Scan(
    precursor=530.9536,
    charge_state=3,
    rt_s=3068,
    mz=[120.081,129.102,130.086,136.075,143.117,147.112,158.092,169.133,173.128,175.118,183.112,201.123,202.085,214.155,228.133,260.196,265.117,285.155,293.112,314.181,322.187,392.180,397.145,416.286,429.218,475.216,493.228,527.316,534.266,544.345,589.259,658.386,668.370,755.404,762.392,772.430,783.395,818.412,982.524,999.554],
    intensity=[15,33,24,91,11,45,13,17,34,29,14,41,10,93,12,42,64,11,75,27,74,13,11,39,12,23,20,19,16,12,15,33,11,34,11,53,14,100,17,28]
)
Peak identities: 136.075 imm. Y; 293.112 b2; 265.117 a2; 772.430 y7; 147.112 y1; 260.196 y2; 201.123 internal VT; 416.286 y4; 755.404 y7-17; 173.128 internal VT-28; 658.386 y6; 129.102 y1-18; 999.554 y10; 130.086 y1-17; 475.216 b4-18; 493.228 b4; 527.316 y5-17; 982.524 y10-17; 183.112 internal VT-18; 392.180 b3; 228.133 internal LN; 544.345 y5; 285.155 internal GLN
Sequence: YEVTVGGLNNQGVLK
Probability correct: 0.99
Calculated mass: 1589.8413 Da; Intensity explained: 62%

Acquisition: The sample was obtained from Schistosoma mansoni. Reanalysis of shotgun proteomics data from dissected esophageal fragments of adult Schistosoma mansoni worms, aimed at characterising esophageal gland proteins (such as MEG proteins) as potential vaccine antigens. The original design compared esophageal fragments with the posterior male body as a reference proteome. Experimental condition: material: esophageal fragment of adult worm; time: adult, 45 days after mouse infection. Proteolytic enzyme: trypsin. Tandem mass spectra were obtained on Q Exactive HF.